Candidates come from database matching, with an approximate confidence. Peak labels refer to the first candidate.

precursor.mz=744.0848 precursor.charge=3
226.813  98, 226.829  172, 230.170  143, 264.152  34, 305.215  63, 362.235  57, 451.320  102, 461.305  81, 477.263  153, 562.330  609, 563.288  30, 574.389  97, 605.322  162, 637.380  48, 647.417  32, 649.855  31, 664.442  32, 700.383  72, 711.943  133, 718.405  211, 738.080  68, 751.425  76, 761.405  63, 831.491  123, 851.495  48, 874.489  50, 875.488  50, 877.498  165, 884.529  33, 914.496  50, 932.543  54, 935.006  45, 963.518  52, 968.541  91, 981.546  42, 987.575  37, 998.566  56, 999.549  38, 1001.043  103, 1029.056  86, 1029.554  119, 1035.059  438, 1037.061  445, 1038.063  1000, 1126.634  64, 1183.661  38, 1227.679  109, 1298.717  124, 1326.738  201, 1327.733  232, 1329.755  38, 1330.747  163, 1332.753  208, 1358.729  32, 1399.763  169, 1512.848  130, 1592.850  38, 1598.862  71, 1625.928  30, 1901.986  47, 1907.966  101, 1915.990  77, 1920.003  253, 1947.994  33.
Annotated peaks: y3+ +GK[+304.2071]R (664.442); y5+ +GY (884.529); y6+ +N (998.566); y7+ +Q (1126.634); y8+ +T (1227.679); y9+ +A (1298.717); y9++ (649.855); y10+ +T (1399.763); y10++ (700.383); y11+ +L (1512.848); y12+ +I (1625.928); y14++ +GA (877.498); y15++ +D (935.006); b1+ +[+304.2071]-G (362.235); b2+ +D (477.263); b4+ +GA (605.322); b5+ +I (718.405); b6+ +L (831.491); b7+ +T (932.543); y3-NH3+ (647.417); y6-NH3+ (981.546); prec-H2O+++ (738.080); intact tag (305.215)
Best match: [+304.2071]-GDGAILTATQNGYGK[+304.2071]R 0.99
Calculated mass: 2229.2363 Da
Precursor mass error: -1.7 ppm
Share of listed intensity explained: 26%
Cleavages seen: 11 of 15
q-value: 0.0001
Precursor neutral mass: 2229.233 Da
Order taken from the database: G3-A4, G12-Y13, G14-R16
Probable second peptide in the scan: [+304.2071]-GVLYNGEK[+304.2071] (2+), giving y1+ (451.320); b2+ (461.305); b3+ (574.389); y3+ (637.380); y4+ (751.425); b5+ (851.495); y5+ (914.496)

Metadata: The digestion used trypsin. Measurements were performed with Orbitrap Fusion Lumos as the instrument.